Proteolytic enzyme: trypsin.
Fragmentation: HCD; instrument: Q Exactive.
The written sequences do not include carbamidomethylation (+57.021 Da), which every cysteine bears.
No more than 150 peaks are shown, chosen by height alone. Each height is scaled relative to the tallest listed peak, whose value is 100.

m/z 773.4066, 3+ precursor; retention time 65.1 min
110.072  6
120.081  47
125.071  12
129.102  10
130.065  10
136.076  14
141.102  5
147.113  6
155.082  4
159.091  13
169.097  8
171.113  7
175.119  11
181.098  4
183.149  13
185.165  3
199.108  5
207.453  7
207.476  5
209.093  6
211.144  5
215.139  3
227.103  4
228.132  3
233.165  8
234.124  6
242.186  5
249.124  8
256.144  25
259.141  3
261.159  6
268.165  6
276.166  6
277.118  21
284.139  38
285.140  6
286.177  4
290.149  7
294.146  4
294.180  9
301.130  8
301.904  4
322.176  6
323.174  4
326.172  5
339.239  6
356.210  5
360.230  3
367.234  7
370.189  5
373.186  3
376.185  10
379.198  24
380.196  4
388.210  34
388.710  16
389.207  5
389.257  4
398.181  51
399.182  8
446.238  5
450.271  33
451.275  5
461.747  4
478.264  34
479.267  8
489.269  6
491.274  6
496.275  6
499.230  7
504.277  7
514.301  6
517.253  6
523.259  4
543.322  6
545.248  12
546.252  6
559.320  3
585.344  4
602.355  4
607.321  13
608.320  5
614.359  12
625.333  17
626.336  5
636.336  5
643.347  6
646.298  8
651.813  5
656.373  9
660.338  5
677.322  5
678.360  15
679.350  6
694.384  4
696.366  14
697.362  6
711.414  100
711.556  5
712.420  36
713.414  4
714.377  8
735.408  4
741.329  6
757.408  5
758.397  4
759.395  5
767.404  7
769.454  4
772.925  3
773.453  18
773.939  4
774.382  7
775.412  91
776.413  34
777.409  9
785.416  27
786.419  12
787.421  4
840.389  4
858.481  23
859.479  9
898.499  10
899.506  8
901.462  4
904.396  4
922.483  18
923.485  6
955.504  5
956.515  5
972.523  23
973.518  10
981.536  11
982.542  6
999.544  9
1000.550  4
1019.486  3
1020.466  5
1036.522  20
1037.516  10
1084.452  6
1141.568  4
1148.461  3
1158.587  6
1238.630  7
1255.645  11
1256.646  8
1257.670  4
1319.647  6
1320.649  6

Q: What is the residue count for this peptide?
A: It contains 21 residues.

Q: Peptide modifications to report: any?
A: Yes; oxidation on M18.

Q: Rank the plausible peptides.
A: EPIGVFAAITPWNFPAAM[+15.9949]ITR - confident, 99%

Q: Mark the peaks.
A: 120.081 [imm(F)]; 141.102 [internal PA-CO]; 159.091 [imm(W)]; 169.097 [internal PA]; 171.113 [internal IG]; 175.119 [y1]; 183.149 [internal PI-CO]; 199.108 [a2]; 209.093 [b2-H2O]; 211.144 [internal PI]; 215.139 [internal IT]; 227.103 [b2]; 256.144 [internal PW-CO]; 259.141 [y2-NH3]; 268.165 [internal PIG]; 276.166 [y2]; 284.139 [internal PW]; 285.140 [internal PW isotope]; 286.177 [internal AIT]; 290.149 [internal FAA]; 301.130 [internal WN]; 322.176 [b3-H2O]; 356.210 [y7-CH4SO²⁺]; 367.234 [internal PIGV]; 379.198 [b4-H2O]; 388.210 [y7²⁺]; 388.710 [y7²⁺ isotope]; 389.257 [y3]; 398.181 [internal PWN]; 399.182 [internal PWN isotope]; 461.747 [y8²⁺]; 478.264 [b5-H2O]; 479.267 [b5-H2O isotope]; 496.275 [b5]; 499.230 [internal TPWN]; 514.301 [internal PIGVF]; 543.322 [y5-CH4SO]; 545.248 [internal PWNF]; 546.252 [internal PWNF isotope]; 607.321 [y5]; 608.320 [y5 isotope]; 614.359 [y6-CH4SO]; 625.333 [b6-H2O]; 626.336 [b6-H2O isotope]; 643.347 [b6]; 651.813 [y11-NH3²⁺]; 660.338 [y11²⁺]; 678.360 [y6]; 696.366 [b7-H2O]; 711.414 [y7-CH4SO]; 712.420 [y7-CH4SO isotope]; 714.377 [b7]; 757.408 [y7-H2O]; 758.397 [y7-NH3]; 767.404 [y13²⁺]; 775.412 [y7]; 776.413 [y7 isotope]; 785.416 [b8]; 786.419 [b8 isotope]; 787.421 [b8 2nd isotope]; 858.481 [y8-CH4SO]; 859.479 [y8-CH4SO isotope]; 898.499 [b9]; 899.506 [b9 isotope]; 922.483 [y8]; 923.485 [y8 isotope]; 972.523 [y9-CH4SO]; 973.518 [y9-CH4SO isotope]; 981.536 [b10-H2O]; 982.542 [b10-H2O isotope]; 999.544 [b10]; 1000.550 [b10 isotope]; 1019.486 [y9-NH3]; 1036.522 [y9]; 1037.516 [y9 isotope]; 1319.647 [y11]; 1320.649 [y11 isotope]